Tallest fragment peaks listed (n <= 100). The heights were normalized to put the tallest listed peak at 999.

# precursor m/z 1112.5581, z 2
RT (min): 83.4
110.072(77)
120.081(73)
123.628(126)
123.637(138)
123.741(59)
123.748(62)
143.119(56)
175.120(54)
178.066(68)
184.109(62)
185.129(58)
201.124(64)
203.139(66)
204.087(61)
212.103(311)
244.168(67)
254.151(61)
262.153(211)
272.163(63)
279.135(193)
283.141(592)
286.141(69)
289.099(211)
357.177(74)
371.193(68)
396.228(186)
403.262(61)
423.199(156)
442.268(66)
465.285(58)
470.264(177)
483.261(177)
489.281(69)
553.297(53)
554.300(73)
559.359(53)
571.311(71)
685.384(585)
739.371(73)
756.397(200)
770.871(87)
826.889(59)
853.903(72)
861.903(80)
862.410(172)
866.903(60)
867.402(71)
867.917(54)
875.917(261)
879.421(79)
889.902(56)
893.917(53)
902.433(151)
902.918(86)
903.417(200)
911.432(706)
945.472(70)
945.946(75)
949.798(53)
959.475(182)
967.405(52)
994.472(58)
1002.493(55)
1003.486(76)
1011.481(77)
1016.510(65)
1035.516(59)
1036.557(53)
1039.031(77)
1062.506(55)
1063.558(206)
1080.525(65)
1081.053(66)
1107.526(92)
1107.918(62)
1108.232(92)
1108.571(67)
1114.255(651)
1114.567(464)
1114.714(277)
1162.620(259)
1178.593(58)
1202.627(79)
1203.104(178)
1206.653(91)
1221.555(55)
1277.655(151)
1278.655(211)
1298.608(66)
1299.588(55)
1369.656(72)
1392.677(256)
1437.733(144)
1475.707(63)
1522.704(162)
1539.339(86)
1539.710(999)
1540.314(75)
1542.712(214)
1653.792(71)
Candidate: VADALTNAVAHVDDM(ox)PNALSAL
Estimated probability: 0.99
Alternative assignments: none
Chemical formula: C94H154N26O34S | Theoretical neutral mass: 2223.0841 Da | Intensity explained: 50% | Protein's organism: Homo sapiens | Measured neutral mass: 2223.102 Da | Specificity: one end was not made by the enzyme | Order taken from the database: V1-D3, N7-A8, P16-N17, L19-S20, A21-L22
Assignments: 110.07 imm. H, 143.12 a2, 185.13 y2-H2O, 203.14 y2, 272.16 y3-H2O, 283.14 PNA internal, 286.14 b3, 357.18 b4, 371.19 ADAL internal, 396.23 PNAL internal, 403.26 y4, 423.20 AHVD internal, 442.27 a5, 470.26 b5, 483.26 PNALS internal, 553.30 b6-H2O, 571.31 b6, 685.38 y7, 739.37 b8-NH3, 756.40 b8, 866.90 b17-H2O++, 867.40 b17-NH3++, 875.92 b17++, 902.43 b18-H2O++, 902.92 b18-NH3++, 911.43 b18++, 1002.49 b20-H2O++, 1011.48 b20++, 1063.56 b11, 1162.62 b12, 1277.66 b13, 1278.66 b13 iso1, 1298.61 y12, 1369.66 y13, 1392.68 b14, 1522.70 b15-NH3, 1539.71 b15, 1653.79 y16

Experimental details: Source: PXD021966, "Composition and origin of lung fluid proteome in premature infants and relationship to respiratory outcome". Sample from Homo sapiens. Global proteomics of tracheal aspirate and plasma from intubated extremely premature infants with lung injury, to find the composition and origin of lung fluid proteins and candidate biomarkers of later respiratory outcome. This deposit contains tracheal aspirate and plasma runs from different infants. Experimental condition: material: tracheal aspirate; clinical group: intubated premature infant with lung injury. Enzymatic digestion was performed using trypsin. Spectra from Q Exactive, fragmentation method HCD.